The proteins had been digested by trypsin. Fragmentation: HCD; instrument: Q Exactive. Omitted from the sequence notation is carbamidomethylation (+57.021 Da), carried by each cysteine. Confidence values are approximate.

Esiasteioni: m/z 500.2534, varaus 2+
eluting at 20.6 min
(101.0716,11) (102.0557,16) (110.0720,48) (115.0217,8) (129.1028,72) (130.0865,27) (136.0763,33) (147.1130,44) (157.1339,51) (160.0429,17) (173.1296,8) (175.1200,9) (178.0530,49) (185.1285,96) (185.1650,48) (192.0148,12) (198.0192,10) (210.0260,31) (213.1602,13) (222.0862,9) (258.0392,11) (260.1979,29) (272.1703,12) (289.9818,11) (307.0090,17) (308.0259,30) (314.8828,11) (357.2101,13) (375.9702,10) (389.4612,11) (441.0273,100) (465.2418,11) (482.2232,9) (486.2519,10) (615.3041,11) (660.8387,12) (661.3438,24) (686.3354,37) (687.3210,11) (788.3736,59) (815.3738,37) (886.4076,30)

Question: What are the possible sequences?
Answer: LAEAEETAR(+10) (prob. 99%)

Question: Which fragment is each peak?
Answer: 102.0557 [imm(E)] | 157.1339 [a2] | 185.1285 [b2] | 357.2101 [y3] | 486.2519 [y4] | 686.3354 [y6] | 815.3738 [b8] | 886.4076 [y8]